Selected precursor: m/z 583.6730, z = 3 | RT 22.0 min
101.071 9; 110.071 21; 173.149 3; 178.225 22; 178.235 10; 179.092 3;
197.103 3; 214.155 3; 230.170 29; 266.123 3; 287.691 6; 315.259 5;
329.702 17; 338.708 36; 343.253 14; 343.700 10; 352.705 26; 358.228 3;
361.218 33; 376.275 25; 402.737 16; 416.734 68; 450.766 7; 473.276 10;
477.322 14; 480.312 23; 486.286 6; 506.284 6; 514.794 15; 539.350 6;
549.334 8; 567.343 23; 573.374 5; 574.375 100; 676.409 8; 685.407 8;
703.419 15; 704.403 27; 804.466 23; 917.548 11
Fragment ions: 101.071 is immonium Q, 110.071 is immonium H, 230.170 is whole tag, 266.123 is internal-HQ, 287.691 is y3++, 315.259 is a1, 343.253 is b1, 343.700 is b4-H2O++, 352.705 is b4++, 376.275 is y1, 402.737 is y5++, 416.734 is b5++, 450.766 is y6-NH3++, 473.276 is b6++, 477.322 is y2, 480.312 is b2, 514.794 is b7-H2O++, 539.350 is a3, 549.334 is b3-H2O, 567.343 is b3, 574.375 is y3, 676.409 is a4, 685.407 is y4-H2O, 703.419 is y4, 704.403 is b4, 804.466 is y5, 917.548 is y6
First choice: (tmt)-LHSHQLTEPTK(tmt)
Reliability: confident, 99%
Chemical formula: C72[13C]8H131N19[15N]2O22
Theoretical neutral mass: 1747.9987 Da
Mass error: -0.9 ppm
Bond coverage: 10 of 10
Precursor neutral mass: 1747.997 Da

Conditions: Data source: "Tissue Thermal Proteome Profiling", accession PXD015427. Species: Rattus norvegicus. Proteolytic enzyme: trypsin. The spectra come from Q Exactive, and fragmentation was by HCD.